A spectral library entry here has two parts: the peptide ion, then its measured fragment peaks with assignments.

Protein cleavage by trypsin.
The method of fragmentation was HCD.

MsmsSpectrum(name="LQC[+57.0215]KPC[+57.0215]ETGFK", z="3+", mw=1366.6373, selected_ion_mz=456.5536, mz=[120.081,126.926,126.942,129.102,130.086,131.118,136.076,143.118,147.113,169.133,173.128,175.119,187.144,197.890,201.753,208.097,223.108,225.124,233.132,242.149,244.166,251.102,259.074,271.123,272.106,289.133,387.134,394.215,419.691,434.569,434.900,452.248,478.231,483.736,536.284,545.302,549.266,553.791,563.754,581.286,598.365,618.778,619.274,620.265,646.362,662.359,741.322,820.359,838.376], I=[0.16,0.06,0.03,0.91,0.11,0.27,0.10,0.12,0.15,0.05,0.04,0.13,0.05,0.10,0.03,0.05,0.29,0.04,0.05,0.05,0.04,0.05,0.03,0.06,0.13,0.14,0.03,0.03,0.04,0.04,0.06,0.06,0.04,0.04,0.05,0.03,0.11,0.05,0.22,0.04,0.03,0.27,0.54,0.03,0.04,0.05,0.06,0.04,1.00], ann=["imm. F","","","y1-H2O","y1-NH3","","","","y1","","","","","","","","","b2-NH3","","b2","","","","","","internal C[+57.0215]K","internal PC[+57.0215]E","","y7++","","","y4","","y8++","","","","","y9++","y5","","y10-H2O++","y10-NH3++","","","","y6","y7-H2O","y7"])
Confidence in the match: near certain

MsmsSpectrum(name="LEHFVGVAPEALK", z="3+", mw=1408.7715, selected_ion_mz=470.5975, mz=[120.072,120.081,126.940,128.107,129.102,129.113,130.086,136.075,141.066,143.118,147.113,157.096,157.133,169.097,171.112,173.128,175.119,177.102,183.148,185.165,186.087,186.123,187.071,198.124,198.648,199.107,199.180,201.087,201.123,211.145,216.134,227.102,227.175,231.112,242.149,244.167,256.168,258.144,260.197,262.084,267.107,279.168,280.162,285.134,288.203,297.192,298.140,299.670,314.686,315.204,328.182,331.233,340.690,357.177,369.171,377.715,380.191,383.227,383.749,392.754,403.232,411.226,414.177,429.237,434.240,442.267,450.268,460.276,482.261,485.787,499.264,514.801,527.264,536.285,537.214,539.319,542.331,557.329,558.406,561.299,570.840,581.307,625.299,626.319,628.365,655.352,669.329,680.395,683.349,687.451,713.358,724.369,727.421,753.457,754.405,782.421,784.500,853.453,899.520,970.566], I=[0.03,0.52,0.04,0.03,0.78,0.03,0.13,0.09,0.03,0.26,0.27,0.05,0.05,0.03,0.14,0.66,0.09,0.10,0.03,0.03,0.04,0.04,0.04,0.03,0.04,0.10,0.24,0.04,0.16,0.03,0.15,0.18,0.04,0.04,0.03,0.07,0.03,0.03,0.11,0.04,0.04,0.63,0.03,0.09,0.18,0.04,0.42,0.12,0.09,0.14,0.04,0.20,0.03,0.05,0.03,0.21,0.20,0.12,0.04,0.56,0.03,0.14,0.03,0.03,0.07,0.04,0.04,0.14,0.04,0.12,0.07,0.03,0.13,0.04,0.03,0.03,0.03,1.00,0.05,0.10,0.22,0.09,0.29,0.14,0.42,0.09,0.03,0.03,0.56,0.03,0.27,0.04,0.04,0.04,0.19,0.30,0.41,0.05,0.03,0.09], ann=["","imm. F","","","y1-H2O","","y1-NH3","","","","y1","","","","","","","","","","","","","","","","","","","","","","","","","","","","y2","","","y5++","","","","","internal APE","","y6++","","","y3","","","","","b3","","","","internal FVGV","internal PEAL","internal EHF","","","y9++","","y4","","","a4","","b4","","","y5-H2O","","y5","","","","","","","y6","a6","","","b6","","","","","","","b7","","b8","",""])
Confidence in the match: near certain